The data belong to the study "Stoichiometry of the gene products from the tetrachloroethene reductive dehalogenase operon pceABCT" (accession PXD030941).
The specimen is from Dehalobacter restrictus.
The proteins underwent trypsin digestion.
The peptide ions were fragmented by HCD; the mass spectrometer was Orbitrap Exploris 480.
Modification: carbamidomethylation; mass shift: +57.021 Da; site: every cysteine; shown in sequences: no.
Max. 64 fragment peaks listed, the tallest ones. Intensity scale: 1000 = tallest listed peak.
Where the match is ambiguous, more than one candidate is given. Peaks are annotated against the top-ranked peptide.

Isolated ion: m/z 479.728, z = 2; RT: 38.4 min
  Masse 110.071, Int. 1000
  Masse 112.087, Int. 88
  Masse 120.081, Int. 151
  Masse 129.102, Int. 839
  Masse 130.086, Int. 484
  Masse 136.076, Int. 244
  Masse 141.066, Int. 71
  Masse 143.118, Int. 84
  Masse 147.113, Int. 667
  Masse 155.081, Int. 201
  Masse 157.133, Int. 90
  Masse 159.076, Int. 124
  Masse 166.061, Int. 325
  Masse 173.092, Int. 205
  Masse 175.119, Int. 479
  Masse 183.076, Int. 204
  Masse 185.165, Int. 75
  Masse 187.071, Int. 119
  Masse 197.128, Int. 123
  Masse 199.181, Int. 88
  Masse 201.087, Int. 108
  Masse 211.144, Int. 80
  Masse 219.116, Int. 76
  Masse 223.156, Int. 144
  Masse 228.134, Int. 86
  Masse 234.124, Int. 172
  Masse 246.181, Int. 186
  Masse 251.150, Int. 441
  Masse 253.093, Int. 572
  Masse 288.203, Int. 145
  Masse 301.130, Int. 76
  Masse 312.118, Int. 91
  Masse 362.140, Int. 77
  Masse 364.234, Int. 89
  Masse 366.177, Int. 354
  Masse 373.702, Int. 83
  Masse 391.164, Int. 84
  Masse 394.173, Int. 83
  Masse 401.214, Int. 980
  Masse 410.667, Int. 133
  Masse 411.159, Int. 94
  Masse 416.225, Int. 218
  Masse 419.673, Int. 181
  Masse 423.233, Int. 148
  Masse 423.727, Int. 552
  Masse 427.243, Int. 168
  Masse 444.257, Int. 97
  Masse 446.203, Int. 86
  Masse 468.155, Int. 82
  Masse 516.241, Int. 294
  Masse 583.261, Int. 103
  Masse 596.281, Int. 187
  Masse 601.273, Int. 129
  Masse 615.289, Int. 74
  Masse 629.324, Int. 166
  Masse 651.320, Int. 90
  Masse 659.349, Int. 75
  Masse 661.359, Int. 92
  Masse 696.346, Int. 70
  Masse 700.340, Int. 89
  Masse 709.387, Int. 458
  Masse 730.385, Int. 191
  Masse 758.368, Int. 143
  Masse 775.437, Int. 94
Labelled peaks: 112.087 [imm(R-NH3)], 173.092 [a2], 175.119 [y1], 183.076 [b2-H2O], 201.087 [b2], 312.118 [b3-H2O], 401.214 [y3], 516.241 [y4], 629.324 [y5], 758.368 [y6]
Peptide candidates:
#1 EAEIDPER 0.99
Modified residues: none | Molecular formula: C39H63N11O17 | Matched intensity: 20% | Bonds covered: 5 of 7 | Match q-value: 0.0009 | Protein: 3-oxoacyl-[acyl-carrier-protein] synthase 2 (fabF, A0A857DKU7) | Precursor neutral mass: 957.441 Da | Order not fixed by the main ion series: E1-A2, P6-E7